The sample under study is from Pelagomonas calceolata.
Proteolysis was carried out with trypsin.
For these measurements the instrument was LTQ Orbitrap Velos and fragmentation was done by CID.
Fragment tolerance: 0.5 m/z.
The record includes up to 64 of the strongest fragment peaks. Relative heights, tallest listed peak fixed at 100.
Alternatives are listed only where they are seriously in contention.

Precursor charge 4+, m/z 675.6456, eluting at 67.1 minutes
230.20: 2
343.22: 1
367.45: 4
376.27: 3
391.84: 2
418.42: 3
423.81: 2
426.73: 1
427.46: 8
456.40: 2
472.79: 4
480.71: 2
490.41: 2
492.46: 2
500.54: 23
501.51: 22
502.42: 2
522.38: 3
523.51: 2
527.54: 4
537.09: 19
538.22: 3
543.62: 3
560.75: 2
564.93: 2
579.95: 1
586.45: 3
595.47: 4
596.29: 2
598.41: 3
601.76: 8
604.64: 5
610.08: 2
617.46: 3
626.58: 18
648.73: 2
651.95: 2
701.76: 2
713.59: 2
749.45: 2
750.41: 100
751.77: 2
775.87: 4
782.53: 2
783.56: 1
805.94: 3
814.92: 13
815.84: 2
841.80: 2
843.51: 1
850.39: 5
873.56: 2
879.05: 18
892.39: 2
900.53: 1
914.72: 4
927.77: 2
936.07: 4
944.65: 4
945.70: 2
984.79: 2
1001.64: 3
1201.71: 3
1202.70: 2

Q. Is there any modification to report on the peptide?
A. Yes, it has a TMT 6/10/11-plex tag on the N-terminus, carbamidomethylation on C6, a TMT 6/10/11-plex tag on K18 and a TMT 6/10/11-plex tag on K19.

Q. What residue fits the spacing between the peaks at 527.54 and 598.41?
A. The gap amounts to 70.87; the matching residue is alanine (A) at residue mass 71.04.

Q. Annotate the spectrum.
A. 376.27 y1 +K[+229.1629] | 367.45 y2++ +K[+229.1629] | 595.47 y6++ | 750.41 y9++ +PVI | 500.54 y9+++ | 814.92 y10++ +E | 543.62 y10+++ | 850.39 y11++ +A | 456.40 b2 +[+229.1629]-II | 527.54 b3 +A | 598.41 b4 +A | 713.59 b5 +D | 944.65 b7 +C[+57.0215]A | 1001.64 b8 +G | 537.09 b9++ +A | 1201.71 b10 +E | 601.76 b10++ | 945.70 b7 13C | 1202.70 b10 13C

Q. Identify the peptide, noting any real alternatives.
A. [+229.1629]-IIAADC[+57.0215]AGAEPVIDDIIK[+229.1629]K[+229.1629] 99%

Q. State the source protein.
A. Mannan endo-1,6-alpha-mannosidase (PECAL_2P09050, A0A8J2SAQ3), residues 274 to 292 (other genes whose proteins hold it: 1).